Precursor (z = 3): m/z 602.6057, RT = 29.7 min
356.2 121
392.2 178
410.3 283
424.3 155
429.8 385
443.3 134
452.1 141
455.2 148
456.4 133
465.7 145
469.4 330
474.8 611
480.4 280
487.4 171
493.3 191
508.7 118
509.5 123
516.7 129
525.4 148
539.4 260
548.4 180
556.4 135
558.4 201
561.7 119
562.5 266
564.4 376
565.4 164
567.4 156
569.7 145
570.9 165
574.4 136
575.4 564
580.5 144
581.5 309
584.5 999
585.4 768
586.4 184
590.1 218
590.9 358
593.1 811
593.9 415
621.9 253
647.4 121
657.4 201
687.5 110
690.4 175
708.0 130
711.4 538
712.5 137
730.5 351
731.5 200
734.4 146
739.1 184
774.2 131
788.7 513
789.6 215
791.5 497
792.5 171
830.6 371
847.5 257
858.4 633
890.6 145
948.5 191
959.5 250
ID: ADREDM(+15.99)ITFM(+15.99)ATSGTK
Certainty: 0.99
Not ruled out: none
PTMs: oxidation on M6 and oxidation on M10
Elemental formula: C73H120N20O29S2
Theoretical neutral mass: 1804.7972 Da
Precursor mass error: -1.0 ppm
Explained intensity: 33%
Bond coverage: 7 of 15
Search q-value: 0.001
Order taken from the database: A1-I7, S13-T15
Assigned peaks: 392.2 y4, 493.3 y5, 564.4 y6, 711.4 y7, 858.4 y8, 429.8 y8 2+, 959.5 y9, 480.4 y9 2+, 847.5 b7, 424.3 b7 2+, 948.5 b8, 474.8 b8 2+, 548.4 b9 2+, 621.9 b10 2+, 657.4 b11 2+, 708.0 b12 2+, 830.6 b15 2+, 455.2 b4-NH3, 565.4 y6 13C, 712.5 y7 13C

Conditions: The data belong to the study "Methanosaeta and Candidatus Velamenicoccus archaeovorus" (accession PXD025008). Sample conditions: run type: fraction series; organism: Methanosaeta and Candidatus Velamenicoccus archaeovorus (enrichment culture); material: cells; medium: methanogenic medium with limonene as carbon source; fraction: gel slice 10. Digested with trypsin. Measured on LTQ Orbitrap Velos (CID). Low-resolution MS/MS; allow 0.5 m/z on fragment masses.